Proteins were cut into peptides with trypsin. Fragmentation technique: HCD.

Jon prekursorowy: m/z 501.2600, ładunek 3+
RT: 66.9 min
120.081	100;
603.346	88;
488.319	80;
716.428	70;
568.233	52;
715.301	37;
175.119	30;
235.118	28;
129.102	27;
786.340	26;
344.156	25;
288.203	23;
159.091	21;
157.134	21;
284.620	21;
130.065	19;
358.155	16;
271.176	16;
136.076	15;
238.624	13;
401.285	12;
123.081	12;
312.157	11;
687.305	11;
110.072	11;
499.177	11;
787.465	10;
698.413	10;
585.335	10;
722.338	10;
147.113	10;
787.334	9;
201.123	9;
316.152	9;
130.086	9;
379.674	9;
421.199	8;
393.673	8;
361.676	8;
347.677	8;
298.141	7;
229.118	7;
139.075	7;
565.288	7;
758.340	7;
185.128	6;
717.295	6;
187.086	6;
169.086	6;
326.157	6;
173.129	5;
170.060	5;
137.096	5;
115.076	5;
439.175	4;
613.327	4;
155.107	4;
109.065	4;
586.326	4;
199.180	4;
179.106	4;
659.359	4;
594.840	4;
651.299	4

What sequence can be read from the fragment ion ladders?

In neutral form, the 3+ precursor at m/z 501.2600 has a mass of 1500.758 Da.

y ladder from the C-terminus, baseline water + proton = 19.018:
y1 175.119: +156.101 = R
y2 288.203: +113.084 = L/I
y3 401.285: +113.082 = L/I
y4 488.319: +87.034 = S
y5 603.346: +115.027 = D
y6 716.428: +113.082 = L/I
y7 787.465: +71.037 = A
Step from the last y ion to MH+: 714.30 = residues not identified by this step

The b series is read from the N-terminus and starts from a proton (1.007):
b2 235.118: +234.111 = a gap that fits A + Y, or F + S, or H + P (order open)
b3 421.199: +186.081 = W
b4 568.233: +147.034 = M(+15.99)
b5 715.301: +147.068 = F
b6 786.340: +71.039 = A

What the steps support is <gap 234.111>WM[Oxidation]FALDSLLR; they leave the rest open. Leu and Ile weigh the same, so both are written L.

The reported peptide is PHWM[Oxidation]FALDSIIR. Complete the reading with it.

234.111 = PH (calculated 234.112)
Peptide mass: 1500.755 Da (calculated).

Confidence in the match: almost certain
Labelled peaks: 175.12 = y(1); 288.20 = y(2); 401.29 = y(3); 488.32 = y(4); 603.35 = y(5); 716.43 = y(6); 787.47 = y(7); 235.12 = b(2); 421.20 = b(3); 568.23 = b(4); 284.62 = b(4)²⁺; 715.30 = b(5); 358.16 = b(5)²⁺; 786.34 = b(6); 393.67 = b(6)²⁺; 271.18 = y(2)-NH3; 585.34 = y(5)-H2O; 698.41 = y(6)-H2O; 651.30 = b(5)-CH4SO; 722.34 = b(6)-CH4SO; 687.31 = a(5); 758.34 = a(6); 157.13 = int. AL-CO; 173.13 = int. SI-CO; 185.13 = int. AL; 201.12 = int. SI; 229.12 = int. LD; 298.14 = int. LDS-H2O; 316.15 = int. LDS; 110.07 = imm. H; 120.08 = imm. F; 159.09 = imm. W